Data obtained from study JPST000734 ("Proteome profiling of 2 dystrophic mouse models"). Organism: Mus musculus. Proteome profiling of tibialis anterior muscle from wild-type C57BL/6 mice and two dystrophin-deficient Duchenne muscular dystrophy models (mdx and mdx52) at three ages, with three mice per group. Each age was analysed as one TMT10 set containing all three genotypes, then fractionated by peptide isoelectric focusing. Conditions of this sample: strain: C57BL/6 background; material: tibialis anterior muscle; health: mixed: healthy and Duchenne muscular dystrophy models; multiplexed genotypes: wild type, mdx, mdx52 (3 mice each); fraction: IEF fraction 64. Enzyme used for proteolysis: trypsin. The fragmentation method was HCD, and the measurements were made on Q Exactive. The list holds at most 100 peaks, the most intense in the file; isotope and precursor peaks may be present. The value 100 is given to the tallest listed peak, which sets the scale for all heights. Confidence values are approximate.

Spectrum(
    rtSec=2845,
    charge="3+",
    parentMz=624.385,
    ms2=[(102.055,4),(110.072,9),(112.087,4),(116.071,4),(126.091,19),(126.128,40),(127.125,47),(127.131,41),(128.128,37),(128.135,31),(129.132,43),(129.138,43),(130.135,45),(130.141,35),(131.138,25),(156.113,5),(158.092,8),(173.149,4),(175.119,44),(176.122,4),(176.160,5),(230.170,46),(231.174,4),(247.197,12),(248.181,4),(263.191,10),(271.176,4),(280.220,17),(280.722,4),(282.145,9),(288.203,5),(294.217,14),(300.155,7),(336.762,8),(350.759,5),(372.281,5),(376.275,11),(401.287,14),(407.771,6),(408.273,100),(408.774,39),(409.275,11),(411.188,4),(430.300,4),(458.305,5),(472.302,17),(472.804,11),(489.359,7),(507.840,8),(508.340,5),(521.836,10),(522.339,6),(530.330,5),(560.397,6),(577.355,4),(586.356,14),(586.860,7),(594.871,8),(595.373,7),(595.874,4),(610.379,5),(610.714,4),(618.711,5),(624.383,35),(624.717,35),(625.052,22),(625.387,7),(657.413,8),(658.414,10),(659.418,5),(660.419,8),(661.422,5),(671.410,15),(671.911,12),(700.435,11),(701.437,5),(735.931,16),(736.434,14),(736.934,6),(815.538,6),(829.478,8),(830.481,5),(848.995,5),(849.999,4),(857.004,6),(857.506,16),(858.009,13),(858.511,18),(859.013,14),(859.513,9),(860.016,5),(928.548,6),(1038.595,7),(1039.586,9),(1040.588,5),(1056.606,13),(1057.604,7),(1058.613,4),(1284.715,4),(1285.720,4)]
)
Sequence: [TMT6plex]-K[TMT6plex]LDQVEK[Acetyl]ELLR (90%)
Modifications: a TMT 6/10/11-plex tag on the N-terminus, a TMT 6/10/11-plex tag on K1 and acetylation on K7
Chemical formula: C78[13C]8H149N19[15N]2O24
Matched intensity: 78%
Bonds covered: 10 of 10
Protein match: ATP synthase peripheral stalk subunit OSCP, mitochondrial (Atp5po, Q9DB20)
Measured neutral mass: 1870.133 Da
Order taken from the database: none
Fragment ions: [(175.119, "y1+"), (288.203, "y2+"), (401.287, "y3+"), (530.330, "y4+"), (700.435, "y5+"), (829.478, "y6+"), (928.548, "y7+"), (1056.606, "y8+"), (1284.715, "y10+"), (294.217, "b1++"), (350.759, "b2++"), (815.538, "b3+"), (408.273, "b3++"), (472.302, "b4++"), (521.836, "b5++"), (586.356, "b6++"), (671.410, "b7++"), (735.931, "b8++"), (158.092, "y1-NH3+"), (271.176, "y2-NH3+"), (1038.595, "y8-H2O+"), (1039.586, "y8-NH3+"), (577.355, "b6-H2O++"), (618.711, "prec-NH3+++"), (624.383, "prec+++"), (282.145, "EK[Acetyl]-H2O internal"), (300.155, "EK[Acetyl] internal"), (102.055, "Imm-E"), (112.087, "Imm-R-NH3"), (126.091, "Imm-K(ac)-NH3"), (230.170, "tag ion"), (126.128, "reporter ion"), (127.125, "reporter ion"), (127.131, "reporter ion"), (128.128, "reporter ion"), (128.135, "reporter ion"), (129.132, "reporter ion"), (129.138, "reporter ion"), (130.135, "reporter ion"), (130.141, "reporter ion"), (131.138, "reporter ion"), (176.122, "y1+ isotope"), (231.174, "tag ion isotope"), (408.774, "b3++ isotope"), (409.275, "b3++ 2nd isotope"), (472.804, "b4++ isotope"), (522.339, "b5++ isotope"), (586.860, "b6++ isotope"), (624.717, "prec+++ isotope"), (625.052, "prec+++ 2nd isotope"), (625.387, "prec+++ 3rd isotope"), (671.911, "b7++ isotope"), (701.437, "y5+ isotope"), (736.434, "b8++ isotope"), (736.934, "b8++ 2nd isotope"), (830.481, "y6+ isotope"), (1040.588, "y8-NH3+ isotope"), (1057.604, "y8+ isotope"), (1058.613, "y8+ 2nd isotope"), (1285.720, "y10+ isotope")]